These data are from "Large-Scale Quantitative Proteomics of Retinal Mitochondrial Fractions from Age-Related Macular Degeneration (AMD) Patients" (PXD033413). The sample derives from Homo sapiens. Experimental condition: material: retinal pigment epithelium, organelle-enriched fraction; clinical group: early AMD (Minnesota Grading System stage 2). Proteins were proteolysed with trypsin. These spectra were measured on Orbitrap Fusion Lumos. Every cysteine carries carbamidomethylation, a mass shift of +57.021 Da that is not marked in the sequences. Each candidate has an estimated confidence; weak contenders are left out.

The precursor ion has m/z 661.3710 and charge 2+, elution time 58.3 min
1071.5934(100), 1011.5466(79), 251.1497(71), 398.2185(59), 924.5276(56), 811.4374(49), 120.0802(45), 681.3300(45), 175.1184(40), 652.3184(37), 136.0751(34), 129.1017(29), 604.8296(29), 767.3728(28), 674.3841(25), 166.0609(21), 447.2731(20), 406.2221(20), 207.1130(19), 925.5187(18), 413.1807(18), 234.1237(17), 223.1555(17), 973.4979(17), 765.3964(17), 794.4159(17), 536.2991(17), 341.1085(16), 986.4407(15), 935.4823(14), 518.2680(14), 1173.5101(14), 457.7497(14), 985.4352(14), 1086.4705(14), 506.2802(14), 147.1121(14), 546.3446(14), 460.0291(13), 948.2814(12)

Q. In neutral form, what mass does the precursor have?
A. That works out to 1320.727 Da: (m/z − 1.00728) × 2.

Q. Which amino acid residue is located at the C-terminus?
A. R, that is, arginine.

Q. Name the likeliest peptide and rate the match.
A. LHFLHSDLALR
Certainty: 0.99

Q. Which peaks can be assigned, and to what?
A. y9 1071.5934, b2 251.1497, b3 398.2185, y8 924.5276, y7 811.4374, Imm-F 120.0802, y1 175.1184, y10²⁺ 604.8296, y6 674.3841, y7²⁺ 406.2221, a2 223.1555, y7-NH3 794.4159, y9²⁺ 536.2991

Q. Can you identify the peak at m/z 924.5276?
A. At m/z 924.5276 the ion is y8, which denotes the last 8 residues (LHSDLALR), charge 1+.